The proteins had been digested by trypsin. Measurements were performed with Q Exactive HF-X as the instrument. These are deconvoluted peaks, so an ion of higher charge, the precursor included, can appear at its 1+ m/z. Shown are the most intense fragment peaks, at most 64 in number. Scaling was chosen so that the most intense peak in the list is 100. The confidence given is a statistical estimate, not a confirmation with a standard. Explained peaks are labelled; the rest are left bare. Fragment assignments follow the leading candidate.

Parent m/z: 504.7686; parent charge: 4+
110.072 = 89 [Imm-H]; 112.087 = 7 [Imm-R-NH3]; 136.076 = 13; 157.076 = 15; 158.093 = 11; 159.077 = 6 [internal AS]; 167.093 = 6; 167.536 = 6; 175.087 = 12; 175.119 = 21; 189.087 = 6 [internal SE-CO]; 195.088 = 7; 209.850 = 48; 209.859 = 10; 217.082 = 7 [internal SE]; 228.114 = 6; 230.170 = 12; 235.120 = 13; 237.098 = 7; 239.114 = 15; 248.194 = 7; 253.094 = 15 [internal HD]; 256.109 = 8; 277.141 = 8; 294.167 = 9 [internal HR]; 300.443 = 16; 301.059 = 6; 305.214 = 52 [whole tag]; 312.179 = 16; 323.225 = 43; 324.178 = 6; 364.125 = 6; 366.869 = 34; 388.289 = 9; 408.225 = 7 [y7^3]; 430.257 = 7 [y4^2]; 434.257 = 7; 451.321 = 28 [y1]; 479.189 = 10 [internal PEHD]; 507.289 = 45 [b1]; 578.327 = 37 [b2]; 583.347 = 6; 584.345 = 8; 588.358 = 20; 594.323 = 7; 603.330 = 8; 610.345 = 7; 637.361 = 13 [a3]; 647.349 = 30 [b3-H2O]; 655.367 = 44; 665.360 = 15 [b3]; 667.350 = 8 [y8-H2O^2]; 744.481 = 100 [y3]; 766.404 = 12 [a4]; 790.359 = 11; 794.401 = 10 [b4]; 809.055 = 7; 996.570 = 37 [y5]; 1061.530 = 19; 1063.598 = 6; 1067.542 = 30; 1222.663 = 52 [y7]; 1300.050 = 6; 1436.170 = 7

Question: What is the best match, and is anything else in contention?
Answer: (+304.21)-W(+15.99)ASEPEHDHRK(+304.21)
Conf.: probable
Alternative assignments: none in contention

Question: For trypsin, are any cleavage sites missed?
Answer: Uncut after R10; total 1.